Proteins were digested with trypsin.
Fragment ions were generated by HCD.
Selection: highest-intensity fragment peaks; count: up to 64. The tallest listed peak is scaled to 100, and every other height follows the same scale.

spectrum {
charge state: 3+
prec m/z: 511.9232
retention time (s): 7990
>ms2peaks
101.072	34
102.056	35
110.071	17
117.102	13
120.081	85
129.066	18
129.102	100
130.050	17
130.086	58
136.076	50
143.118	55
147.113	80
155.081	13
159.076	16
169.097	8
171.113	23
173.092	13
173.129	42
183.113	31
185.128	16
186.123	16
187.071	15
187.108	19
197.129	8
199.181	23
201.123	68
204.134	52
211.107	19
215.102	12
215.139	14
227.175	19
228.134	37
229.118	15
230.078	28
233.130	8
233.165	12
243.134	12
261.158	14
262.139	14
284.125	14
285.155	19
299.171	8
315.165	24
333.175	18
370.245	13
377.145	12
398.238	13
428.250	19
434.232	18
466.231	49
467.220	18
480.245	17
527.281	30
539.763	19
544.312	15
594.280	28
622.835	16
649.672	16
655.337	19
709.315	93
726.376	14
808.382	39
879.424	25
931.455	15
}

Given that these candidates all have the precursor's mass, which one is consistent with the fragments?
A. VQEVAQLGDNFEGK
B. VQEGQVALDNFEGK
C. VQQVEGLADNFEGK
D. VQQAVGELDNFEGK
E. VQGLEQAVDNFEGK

The answer is E. b and y ions matched to peaks: 11 for A, 7 for B, 7 for C, 7 for D and 14 for E.

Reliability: high, 99%
Peak assignments: 129.10 (y1-H2O) | 709.32 (y6) | 120.08 (imm F) | 147.11 (y1) | 130.09 (y1-NH3) | 143.12 (internal-GL-CO) | 204.13 (y2) | 808.38 (y7) | 228.13 (b2) | 102.06 (imm E) | 101.07 (imm Q) | 527.28 (b5) | 230.08 (internal-DN) | 594.28 (y5) | 879.42 (y8) | 315.17 (y3-H2O) | 171.11 (internal-GL) | 285.16 (b3) | 187.11 (y2-NH3) | 211.11 (b2-NH3) | 655.34 (b6) | 333.18 (y3) | 480.25 (y4) | 186.12 (y2-H2O) | 159.08 (internal-EG-CO) | 187.07 (internal-EG) | 726.38 (b7) | 215.14 (internal-LE-CO) | 398.24 (b4) | 370.25 (a4) | 377.15 (internal-DNF) | 243.13 (internal-LE) | 215.10 (internal-VD) | 299.17 (internal-QGL)